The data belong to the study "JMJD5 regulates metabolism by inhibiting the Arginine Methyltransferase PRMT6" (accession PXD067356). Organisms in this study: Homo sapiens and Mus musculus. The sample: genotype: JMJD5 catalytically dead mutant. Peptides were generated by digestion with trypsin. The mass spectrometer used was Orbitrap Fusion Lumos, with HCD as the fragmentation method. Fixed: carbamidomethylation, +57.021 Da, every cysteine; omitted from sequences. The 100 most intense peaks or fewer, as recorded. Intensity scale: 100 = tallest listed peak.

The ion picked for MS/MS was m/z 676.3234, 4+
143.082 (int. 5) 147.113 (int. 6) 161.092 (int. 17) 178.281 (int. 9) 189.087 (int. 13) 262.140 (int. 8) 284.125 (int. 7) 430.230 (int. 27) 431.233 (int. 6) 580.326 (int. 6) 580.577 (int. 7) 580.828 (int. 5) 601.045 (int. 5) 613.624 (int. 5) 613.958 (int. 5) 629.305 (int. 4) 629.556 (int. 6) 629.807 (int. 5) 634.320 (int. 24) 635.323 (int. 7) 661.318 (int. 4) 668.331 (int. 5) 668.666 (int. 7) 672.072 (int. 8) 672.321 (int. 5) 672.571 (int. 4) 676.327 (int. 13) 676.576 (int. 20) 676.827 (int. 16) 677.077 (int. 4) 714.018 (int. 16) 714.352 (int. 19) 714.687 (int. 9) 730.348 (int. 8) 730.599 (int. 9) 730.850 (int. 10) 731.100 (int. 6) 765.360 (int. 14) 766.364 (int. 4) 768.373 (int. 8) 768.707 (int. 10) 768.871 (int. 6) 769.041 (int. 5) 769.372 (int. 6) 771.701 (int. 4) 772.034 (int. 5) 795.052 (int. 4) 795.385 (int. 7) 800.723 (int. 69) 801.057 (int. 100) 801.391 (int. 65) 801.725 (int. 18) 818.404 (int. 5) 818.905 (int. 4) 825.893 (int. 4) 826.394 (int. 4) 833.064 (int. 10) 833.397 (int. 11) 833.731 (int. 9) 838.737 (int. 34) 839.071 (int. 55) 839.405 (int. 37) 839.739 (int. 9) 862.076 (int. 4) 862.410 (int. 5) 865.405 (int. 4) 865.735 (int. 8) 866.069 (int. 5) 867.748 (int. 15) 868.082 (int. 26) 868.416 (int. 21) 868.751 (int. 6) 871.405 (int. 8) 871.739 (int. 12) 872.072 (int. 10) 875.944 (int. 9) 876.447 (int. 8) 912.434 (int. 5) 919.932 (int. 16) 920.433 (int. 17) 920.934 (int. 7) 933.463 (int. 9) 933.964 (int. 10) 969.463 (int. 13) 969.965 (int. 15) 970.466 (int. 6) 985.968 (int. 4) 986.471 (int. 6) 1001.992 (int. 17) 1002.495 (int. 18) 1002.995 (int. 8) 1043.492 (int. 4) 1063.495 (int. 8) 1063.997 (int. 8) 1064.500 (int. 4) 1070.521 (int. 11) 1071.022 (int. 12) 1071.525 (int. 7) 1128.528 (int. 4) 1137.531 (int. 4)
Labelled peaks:
- 147.113: y1+
- 262.140: y2+
- 430.230: y4+
- 634.320: y6+
- 765.360: y7+
- 875.944: y15++
- 933.463: y16++
- 1001.992: y17++
- 668.331: y17+++
- 1070.521: y18++
- 714.018: y18+++
- 768.373: y19+++
- 800.723: y20+++
- 838.737: y21+++
- 629.305: y21++++
- 867.748: y22+++
- 189.087: b2+
- 919.932: b15++
- 613.624: b15+++
- 969.463: b16++
- 1063.495: b18++
- 161.092: a2+
- 672.072: p-NH3++++
- 676.327: p++++
- 284.125: internal-PAD
- 431.233: y4+ iso1
- 613.958: b15+++ iso1
- 629.556: y21++++ iso1
- 629.807: y21++++ iso2
- 635.323: y6+ iso1
- 668.666: y17+++ iso1
- 672.321: p-NH3++++ iso1
- 672.571: p-NH3++++ iso2
- 676.576: p++++ iso1
- 676.827: p++++ iso2
- 677.077: p++++ iso3
- 714.352: y18+++ iso1
- 714.687: y18+++ iso2
- 766.364: y7+ iso1
- 768.707: y19+++ iso1
- 769.041: y19+++ iso2
- 769.372: y19+++ iso3
- 801.057: y20+++ iso1
- 801.391: y20+++ iso2
- 801.725: y20+++ iso3
- 839.071: y21+++ iso1
- 839.405: y21+++ iso2
- 839.739: y21+++ iso3
- 868.082: y22+++ iso1
- 868.416: y22+++ iso2
- 868.751: y22+++ iso3
- 876.447: y15++ iso1
- 920.433: b15++ iso1
- 920.934: b15++ iso2
- 933.964: y16++ iso1
- 969.965: b16++ iso1
- 970.466: b16++ iso2
- 1002.495: y17++ iso1
- 1002.995: y17++ iso2
- 1063.997: b18++ iso1
- 1064.500: b18++ iso2
- 1071.022: y18++ iso1
- 1071.525: y18++ iso2
Putative peptide: TSNPYHHDQLDRIFNVMGFPADK
Posterior probability: 99%
Modifications: none | Chemical formula: C120H176N34O36S | Monoisotopic mass: 2701.2707 Da | Precursor error: -2.3 ppm | Bond coverage: 15 of 22 | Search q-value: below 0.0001 | Measured neutral mass: 2701.264 Da | Order not fixed by the main ion series: Q9-N15, P20-A21